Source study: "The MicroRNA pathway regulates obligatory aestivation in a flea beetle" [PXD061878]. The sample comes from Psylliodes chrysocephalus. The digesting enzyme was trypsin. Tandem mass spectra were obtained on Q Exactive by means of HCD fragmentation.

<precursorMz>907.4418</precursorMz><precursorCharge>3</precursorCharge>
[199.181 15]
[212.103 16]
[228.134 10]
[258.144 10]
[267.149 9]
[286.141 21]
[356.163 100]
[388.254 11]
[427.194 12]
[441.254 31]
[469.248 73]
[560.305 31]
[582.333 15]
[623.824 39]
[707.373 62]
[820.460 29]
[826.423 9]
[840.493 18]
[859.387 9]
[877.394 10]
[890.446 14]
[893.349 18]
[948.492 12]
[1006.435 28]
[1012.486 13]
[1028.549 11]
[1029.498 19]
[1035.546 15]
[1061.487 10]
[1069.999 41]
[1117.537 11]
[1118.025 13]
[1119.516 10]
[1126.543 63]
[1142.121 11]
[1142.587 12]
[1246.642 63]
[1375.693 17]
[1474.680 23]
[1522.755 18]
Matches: {"C[Pyro-carbamidomethyl]VLILDEDEKFEPNSQIFGDQIK": "leaning"}
Fragment annotation: 356.163 = b3, 469.248 = b4, 1126.543 = y19²⁺, 1246.642 = y11, 707.373 = y6, 1069.999 = y18²⁺, 623.824 = y11²⁺, 441.254 = a4, 560.305 = y5, 820.460 = y7, 1474.680 = b12, 1522.755 = y13, 1375.693 = y12, 212.103 = internal PN, 582.333 = b5, 1035.546 = y9, 890.446 = y15²⁺, 1118.025 = y19-NH3²⁺, 1012.486 = y17²⁺, 427.194 = internal PNSQ, 388.254 = y3, 1117.537 = y19-H2O²⁺, 1061.487 = y18-NH3²⁺, 258.144 = internal EK